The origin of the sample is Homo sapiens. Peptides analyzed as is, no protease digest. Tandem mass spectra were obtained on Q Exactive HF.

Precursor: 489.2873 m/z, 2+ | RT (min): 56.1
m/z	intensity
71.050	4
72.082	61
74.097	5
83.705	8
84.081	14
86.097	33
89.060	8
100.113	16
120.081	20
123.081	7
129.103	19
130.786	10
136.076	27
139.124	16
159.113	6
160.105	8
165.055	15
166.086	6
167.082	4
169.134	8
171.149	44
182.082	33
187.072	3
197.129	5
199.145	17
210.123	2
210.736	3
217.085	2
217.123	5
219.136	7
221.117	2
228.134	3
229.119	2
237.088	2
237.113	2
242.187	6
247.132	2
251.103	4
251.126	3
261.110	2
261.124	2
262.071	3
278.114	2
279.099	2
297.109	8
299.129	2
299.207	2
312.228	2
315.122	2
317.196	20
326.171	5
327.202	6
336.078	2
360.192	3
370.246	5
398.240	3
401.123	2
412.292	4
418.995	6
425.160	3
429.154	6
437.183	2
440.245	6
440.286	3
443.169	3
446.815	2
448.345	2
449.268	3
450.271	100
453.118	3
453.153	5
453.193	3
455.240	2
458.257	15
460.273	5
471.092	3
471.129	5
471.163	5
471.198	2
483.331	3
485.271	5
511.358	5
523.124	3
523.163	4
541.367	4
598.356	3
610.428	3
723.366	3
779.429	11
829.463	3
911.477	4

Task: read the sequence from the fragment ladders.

In neutral form, the 2+ precursor at m/z 489.2873 has a mass of 976.560 Da.

y series, reading in from the C-terminus, initial value water plus a proton (19.018):
y1 182.082: +163.064 = Y
y2 297.109: +115.027 = D
y(n) 779.429: +482.320 = residues not identified by this step
Last y -> MH+ (whole peptide): 198.14 = perhaps V + V

b-ion series, N-terminus onward, starting at 1.007 (a proton):
b2 199.145: +198.138 = perhaps V + V
b3 312.228: +113.083 = L/I
b5 511.358: +199.130 = tentatively A + K, order unknown
b6 610.428: +99.070 = V
From the end of the b ladder to the whole peptide (MH+, less water): 349.13 = tentatively W + Y, order unknown

From b 610.428, y 297.109 and the neutral mass: 71.04 = A

What the steps support is [198.138]L[199.130]VADY; they leave the rest open. Leu and Ile weigh the same, so both are written L.

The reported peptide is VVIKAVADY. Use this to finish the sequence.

198.138 Da is VV, whose residues add up to 198.137.
199.130 Da is KA, whose residues add up to 199.132.
The whole peptide comes to 976.559 Da, against 976.560 measured.

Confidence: secure
Peak labels: 72.082 (immonium V); 84.081 (immonium K-17); 86.097 (immonium L/I); 136.076 (immonium Y); 171.149 (a2); 182.082 (y1); 199.145 (b2); 279.099 (y2-18); 297.109 (y2); 299.207 (int. KAV); 312.228 (b3); 370.246 (int. KAVA); 412.292 (int. VIKA); 511.358 (b5); 610.428 (b6); 779.429 (y7)